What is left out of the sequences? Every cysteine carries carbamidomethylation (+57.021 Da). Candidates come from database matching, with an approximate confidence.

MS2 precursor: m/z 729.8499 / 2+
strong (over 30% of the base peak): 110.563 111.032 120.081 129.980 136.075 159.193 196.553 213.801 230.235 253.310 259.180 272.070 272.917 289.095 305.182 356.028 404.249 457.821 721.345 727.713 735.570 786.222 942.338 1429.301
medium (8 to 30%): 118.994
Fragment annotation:
- 305.18: y3
- 404.25: y4
- 289.10: b2
- 272.07: b2-17
- 721.35: prec-17(2+)
- 120.08: imm. F
- 136.08: imm. Y
Shortlist:
#1 QCFYEDVIVGTK - very likely
Elemental formula: C65H99N15O21S
Theoretical neutral mass: 1457.6861 Da
Error: -0.6 ppm
Explained intensity: 34%
Bond coverage: 3 of 11
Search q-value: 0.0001
Protein: Transmembrane emp24 domain-containing protein 7 (TMED7, A0A671ULL8)
Residues: 56-67
Species: Sparus aurata
Measured neutral mass: 1457.685 Da
Order not shown by the fragments: Q1-C2, F3-I8, G10-K12

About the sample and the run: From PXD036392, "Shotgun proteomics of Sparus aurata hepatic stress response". Sample organism: Sparus aurata. Label-free shotgun proteomics of gilthead seabream liver to characterise the hepatic stress response. Three separate trials (overcrowding, repeated net handling with air exposure, and hypoxia) each compared a control group with a challenged group in triplicate tanks, with two fish sampled per tank. Conditions of this sample: material: liver; trial: net handling; time: 45 days. Digestion enzyme: trypsin. The spectra were recorded on Q Exactive.